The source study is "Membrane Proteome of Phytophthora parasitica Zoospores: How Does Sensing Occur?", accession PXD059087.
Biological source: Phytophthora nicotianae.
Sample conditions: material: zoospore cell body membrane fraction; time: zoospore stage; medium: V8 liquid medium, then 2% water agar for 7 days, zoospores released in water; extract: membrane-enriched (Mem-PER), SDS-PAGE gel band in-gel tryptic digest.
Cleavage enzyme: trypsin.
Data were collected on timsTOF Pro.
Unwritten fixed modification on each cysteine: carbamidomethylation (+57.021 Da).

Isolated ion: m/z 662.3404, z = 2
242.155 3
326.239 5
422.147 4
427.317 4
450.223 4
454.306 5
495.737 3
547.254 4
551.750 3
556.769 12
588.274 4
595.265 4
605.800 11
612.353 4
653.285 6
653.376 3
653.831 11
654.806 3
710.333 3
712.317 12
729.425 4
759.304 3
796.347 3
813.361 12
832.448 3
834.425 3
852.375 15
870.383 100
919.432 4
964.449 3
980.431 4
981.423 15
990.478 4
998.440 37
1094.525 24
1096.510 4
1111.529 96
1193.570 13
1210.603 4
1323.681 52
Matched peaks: 326.239 b3; 450.223 y4; 454.306 b4; 547.254 y10-H2O(2+); 605.800 y11(2+); 653.831 p-NH3(2+); 712.317 y6; 796.347 y7-NH3; 813.361 y7; 852.375 y8-H2O; 870.383 y8; 980.431 y9-H2O; 981.423 y9-NH3; 998.440 y9; 1111.529 y10; 1193.570 y11-NH3; 1210.603 y11; 1323.681 p
Putative peptide: IVLQGTDFSTN[+0.9840]K - strong, 95%
Formula: C58H94N14O21; Monoisotopic mass: 1322.6718 Da; Precursor error: -4.2 ppm; Intensity explained: 79%; Bonds covered: 7 of 11; Measured neutral mass: 1322.666 Da; Order not fixed by the main ion series: D7-F8, S9-K12